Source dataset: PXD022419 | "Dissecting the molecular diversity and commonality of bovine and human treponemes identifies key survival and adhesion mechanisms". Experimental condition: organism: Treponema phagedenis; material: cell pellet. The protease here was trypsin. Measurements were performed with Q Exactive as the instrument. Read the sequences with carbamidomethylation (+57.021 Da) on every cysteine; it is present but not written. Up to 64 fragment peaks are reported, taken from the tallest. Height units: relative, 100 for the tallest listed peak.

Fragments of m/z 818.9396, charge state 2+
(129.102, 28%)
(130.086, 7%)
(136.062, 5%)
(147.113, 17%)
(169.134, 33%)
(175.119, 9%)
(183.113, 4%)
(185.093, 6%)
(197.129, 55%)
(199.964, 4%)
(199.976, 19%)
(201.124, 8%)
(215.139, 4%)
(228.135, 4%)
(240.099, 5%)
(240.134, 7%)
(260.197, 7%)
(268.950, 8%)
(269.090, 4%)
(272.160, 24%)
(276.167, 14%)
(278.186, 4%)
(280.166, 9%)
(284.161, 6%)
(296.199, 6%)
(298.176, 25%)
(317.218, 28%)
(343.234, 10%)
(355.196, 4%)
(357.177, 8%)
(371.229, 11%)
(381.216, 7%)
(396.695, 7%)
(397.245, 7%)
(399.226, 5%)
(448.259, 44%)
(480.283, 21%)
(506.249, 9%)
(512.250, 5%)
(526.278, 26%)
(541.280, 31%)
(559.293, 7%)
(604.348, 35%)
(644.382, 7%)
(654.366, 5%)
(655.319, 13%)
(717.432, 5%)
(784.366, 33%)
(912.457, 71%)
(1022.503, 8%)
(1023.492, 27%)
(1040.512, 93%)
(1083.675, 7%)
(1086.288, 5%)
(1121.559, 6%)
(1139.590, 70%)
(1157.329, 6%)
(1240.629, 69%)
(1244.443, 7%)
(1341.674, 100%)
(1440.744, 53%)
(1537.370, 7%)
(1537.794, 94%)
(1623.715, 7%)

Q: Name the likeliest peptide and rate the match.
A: VPVTTVQKEEFGFR, 0.99

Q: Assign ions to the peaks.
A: 175.119 -> y1 | 526.278 -> y4 | 655.319 -> y5 | 784.366 -> y6 | 912.457 -> y7 | 1040.512 -> y8 | 1139.590 -> y9 | 1240.629 -> y10 | 1341.674 -> y11 | 1440.744 -> y12 | 1537.794 -> y13 | 197.129 -> b2 | 296.199 -> b3 | 397.245 -> b4 | 1022.503 -> y8-H2O | 1023.492 -> y8-NH3 | 512.250 -> y8-NH3^2 | 1121.559 -> y9-H2O | 278.186 -> b3-H2O | 480.283 -> b5-H2O | 169.134 -> a2 | 183.113 -> int. VT-H2O | 201.124 -> int. VT | 228.135 -> int. VQ | 280.166 -> int. PVT-H2O | 298.176 -> int. PVT | 399.226 -> int. PVTT

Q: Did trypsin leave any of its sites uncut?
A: n = 1; after K8.